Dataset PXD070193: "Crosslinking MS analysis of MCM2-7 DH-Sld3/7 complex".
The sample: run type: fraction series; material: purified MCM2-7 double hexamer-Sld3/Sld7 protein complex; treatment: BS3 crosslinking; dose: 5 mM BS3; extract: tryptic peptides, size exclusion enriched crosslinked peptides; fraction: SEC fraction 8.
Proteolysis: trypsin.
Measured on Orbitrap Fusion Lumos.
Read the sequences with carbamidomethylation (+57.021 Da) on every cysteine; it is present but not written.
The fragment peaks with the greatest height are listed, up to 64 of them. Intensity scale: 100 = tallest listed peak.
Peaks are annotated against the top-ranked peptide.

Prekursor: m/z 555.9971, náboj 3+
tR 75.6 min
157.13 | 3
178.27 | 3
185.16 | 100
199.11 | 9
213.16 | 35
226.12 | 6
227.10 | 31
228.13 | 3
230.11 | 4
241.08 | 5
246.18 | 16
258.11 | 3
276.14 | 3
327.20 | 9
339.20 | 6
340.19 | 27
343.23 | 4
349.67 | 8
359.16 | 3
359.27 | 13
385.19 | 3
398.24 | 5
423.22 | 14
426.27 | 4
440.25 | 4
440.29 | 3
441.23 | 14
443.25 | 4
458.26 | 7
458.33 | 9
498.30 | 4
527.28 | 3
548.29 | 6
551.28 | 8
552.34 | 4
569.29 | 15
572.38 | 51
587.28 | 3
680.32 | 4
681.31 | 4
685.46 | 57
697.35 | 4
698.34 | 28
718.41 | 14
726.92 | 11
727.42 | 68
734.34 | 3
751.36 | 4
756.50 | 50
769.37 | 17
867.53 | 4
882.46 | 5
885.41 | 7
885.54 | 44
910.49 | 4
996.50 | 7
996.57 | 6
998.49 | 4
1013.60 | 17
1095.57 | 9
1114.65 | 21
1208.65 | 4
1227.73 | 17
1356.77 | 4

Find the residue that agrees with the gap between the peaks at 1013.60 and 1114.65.
The separation is 101.05, consistent with threonine (T) at residue mass 101.05.

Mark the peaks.
185.16 a2 | 199.11 int PQ(deam)-CO | 213.16 b2 | 227.10 int PQ(deam) | 228.13 int IN | 230.11 int TQ | 246.18 y2 | 258.11 int QE | 327.20 int INV | 340.19 int IPQ(deam) | 343.23 y6++ | 359.16 int TQE | 359.27 y3 | 398.24 int AINV | 426.27 int NVIV | 440.29 int INVI | 441.23 int PQ(deam)LT | 458.33 y4 | 498.30 y9-H2O++ | 552.34 b5 | 569.29 int PQ(deam)LTQ | 572.38 y5 | 685.46 y6 | 698.34 int PQ(deam)LTQE | 718.41 y13-H2O++ | 727.42 y13++ | 756.50 y7 | 867.53 y8-H2O | 885.54 y8 | 910.49 b8 | 996.57 y9-NH3 | 1013.60 y9 | 1114.65 y10 | 1208.65 b11 | 1227.73 y11 | 1356.77 y12

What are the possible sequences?
VIPQ(deam)LTQEAINVIVK
Posterior probability: 98%

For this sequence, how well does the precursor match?
A theoretical m/z of 555.9977 puts the error at -1.1 ppm.